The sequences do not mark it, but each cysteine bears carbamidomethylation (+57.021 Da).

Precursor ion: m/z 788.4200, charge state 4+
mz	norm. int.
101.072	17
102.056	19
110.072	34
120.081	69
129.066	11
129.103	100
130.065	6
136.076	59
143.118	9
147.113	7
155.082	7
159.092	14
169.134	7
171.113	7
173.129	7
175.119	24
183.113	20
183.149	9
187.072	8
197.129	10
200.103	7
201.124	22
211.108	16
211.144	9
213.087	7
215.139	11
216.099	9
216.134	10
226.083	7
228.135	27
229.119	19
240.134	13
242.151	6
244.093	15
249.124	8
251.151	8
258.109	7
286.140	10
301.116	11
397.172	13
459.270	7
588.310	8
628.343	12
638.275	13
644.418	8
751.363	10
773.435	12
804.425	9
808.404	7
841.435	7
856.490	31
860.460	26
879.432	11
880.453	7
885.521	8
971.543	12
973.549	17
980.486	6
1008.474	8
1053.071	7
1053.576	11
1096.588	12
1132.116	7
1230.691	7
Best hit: LNEGVVEFASYGDLKNAIEKLSGKEINGR
ID confidence: 90%
PTMs: none
Formula: C138H224N38O46
Theoretical neutral mass: 3149.6357 Da
Share of listed intensity explained: 40%
Bond coverage: 13 of 28
Organism: Homo sapiens
Fragment matches: 120.081 = immonium F | 136.076 = immonium Y | 228.135 = b2+ | 860.460 = y8+ | 175.119 = y1+ | 102.056 = immonium E | 973.549 = y9+ | 211.108 = b2-NH3+ | 397.172 = b4-NH3+ | 971.543 = y18++ | 773.435 = y7+ | 1096.588 = y20++ | 1053.576 = y19++ M+1 | 301.116 = internal NEG | 286.140 = internal EGV | 885.521 = y16++ | 588.310 = y5+ | 1053.071 = y19++ | 1230.691 = y11+ | 1132.116 = y21++ | 459.270 = y4+

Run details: Source organism: Homo sapiens. Experimental condition: material: peripheral blood mononuclear cells; treatment: untreated control; extract: nuclear proteins; method: Q Exactive LC-MS/MS. Digestion protease: trypsin. Frag. method: HCD.